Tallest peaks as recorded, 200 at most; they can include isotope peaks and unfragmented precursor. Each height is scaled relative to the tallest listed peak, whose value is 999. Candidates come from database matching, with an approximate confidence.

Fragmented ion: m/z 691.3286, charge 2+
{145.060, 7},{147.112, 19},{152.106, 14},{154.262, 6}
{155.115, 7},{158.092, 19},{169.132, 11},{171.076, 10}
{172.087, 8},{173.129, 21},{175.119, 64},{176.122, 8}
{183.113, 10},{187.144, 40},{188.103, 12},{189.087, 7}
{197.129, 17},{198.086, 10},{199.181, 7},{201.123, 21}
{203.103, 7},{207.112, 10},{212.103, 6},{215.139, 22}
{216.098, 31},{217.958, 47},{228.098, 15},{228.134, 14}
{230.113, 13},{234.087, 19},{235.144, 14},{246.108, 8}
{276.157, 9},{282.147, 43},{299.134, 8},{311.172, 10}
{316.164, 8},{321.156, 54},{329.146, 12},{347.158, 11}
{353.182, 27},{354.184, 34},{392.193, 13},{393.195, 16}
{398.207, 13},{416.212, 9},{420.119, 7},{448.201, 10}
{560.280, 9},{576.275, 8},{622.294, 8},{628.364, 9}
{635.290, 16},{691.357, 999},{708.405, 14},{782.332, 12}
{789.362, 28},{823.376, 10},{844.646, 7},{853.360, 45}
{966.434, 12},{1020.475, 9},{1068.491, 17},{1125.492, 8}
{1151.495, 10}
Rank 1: VTNTLAM(ox)TEEEK
Estimated confidence: confident, 99%
Mods: oxidation on M7; Calculated mass: 1380.6443 Da; Precursor mass error: -1.2 ppm; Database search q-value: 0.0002; From protein: Elongation factor Tu, mitochondrial (TUFM, P49411); Location: 439-450; Taxon: Homo sapiens; Precursor neutral mass: 1380.643 Da; Cleavage: one end was not made by the enzyme
Interpreted peaks: 147.112 y1 | 173.129 a2 | 183.113 b2-H2O | 201.123 b2 | 276.157 y2 | 398.207 b4-H2O | 416.212 b4 | 635.290 y5 | 782.332 y6 | 789.362 y7-CH4SO | 853.360 y7 | 966.434 y8

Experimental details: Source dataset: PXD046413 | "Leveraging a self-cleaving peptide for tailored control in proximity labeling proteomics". The sample analysed here came from Homo sapiens. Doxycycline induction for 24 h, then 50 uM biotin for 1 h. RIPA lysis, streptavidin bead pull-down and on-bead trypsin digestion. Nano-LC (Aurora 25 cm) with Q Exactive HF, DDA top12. The sample: material: cells; extract: streptavidin pull-down of biotinylated proteins. Protein digestion was performed with trypsin. Source instrument: Q Exactive HF. Fragment peaks have been charge-reduced to 1+ wherever their charge could be determined.